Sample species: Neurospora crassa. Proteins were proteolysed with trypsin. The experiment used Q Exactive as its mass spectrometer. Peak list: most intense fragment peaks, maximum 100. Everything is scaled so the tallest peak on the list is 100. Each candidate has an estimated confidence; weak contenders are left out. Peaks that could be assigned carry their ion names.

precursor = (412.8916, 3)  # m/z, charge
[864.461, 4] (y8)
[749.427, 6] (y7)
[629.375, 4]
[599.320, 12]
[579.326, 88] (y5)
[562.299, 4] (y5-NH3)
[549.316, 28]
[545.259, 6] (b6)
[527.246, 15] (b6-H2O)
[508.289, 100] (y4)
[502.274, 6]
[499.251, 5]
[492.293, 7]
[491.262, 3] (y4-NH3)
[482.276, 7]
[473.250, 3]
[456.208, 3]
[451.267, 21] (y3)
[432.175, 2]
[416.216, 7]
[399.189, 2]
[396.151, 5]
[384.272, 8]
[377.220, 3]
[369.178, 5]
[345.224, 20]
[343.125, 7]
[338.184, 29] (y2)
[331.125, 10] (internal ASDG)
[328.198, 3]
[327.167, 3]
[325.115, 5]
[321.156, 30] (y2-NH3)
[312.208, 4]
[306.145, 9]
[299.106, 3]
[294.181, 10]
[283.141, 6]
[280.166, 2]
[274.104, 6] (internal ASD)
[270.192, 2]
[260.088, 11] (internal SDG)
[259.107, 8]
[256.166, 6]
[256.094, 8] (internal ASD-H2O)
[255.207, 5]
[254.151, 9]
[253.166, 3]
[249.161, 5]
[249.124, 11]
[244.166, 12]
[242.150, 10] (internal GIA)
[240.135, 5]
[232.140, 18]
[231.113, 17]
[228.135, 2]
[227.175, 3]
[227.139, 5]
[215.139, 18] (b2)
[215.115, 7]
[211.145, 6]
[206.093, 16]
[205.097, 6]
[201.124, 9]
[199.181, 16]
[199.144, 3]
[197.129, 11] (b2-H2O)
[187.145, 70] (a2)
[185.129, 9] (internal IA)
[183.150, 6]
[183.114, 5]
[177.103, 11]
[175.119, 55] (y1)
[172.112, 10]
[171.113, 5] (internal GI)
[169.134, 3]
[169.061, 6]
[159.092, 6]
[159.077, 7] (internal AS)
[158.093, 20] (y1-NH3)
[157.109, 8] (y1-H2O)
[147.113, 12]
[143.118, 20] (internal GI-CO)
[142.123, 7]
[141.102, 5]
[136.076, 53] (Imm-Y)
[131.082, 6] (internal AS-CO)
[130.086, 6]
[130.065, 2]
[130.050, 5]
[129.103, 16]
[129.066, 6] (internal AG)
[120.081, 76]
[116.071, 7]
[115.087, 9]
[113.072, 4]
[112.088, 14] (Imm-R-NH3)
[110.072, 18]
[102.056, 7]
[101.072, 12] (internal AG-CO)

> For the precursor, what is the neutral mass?
1235.653 Da, the result of (m/z minus 1.00728) times 3.

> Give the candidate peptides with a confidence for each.
  TIASDGIAGLYR, almost certain, 99%

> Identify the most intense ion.
m/z 508.289 corresponds to y4, i.e. the last 4 residues (GLYR), charge 1+.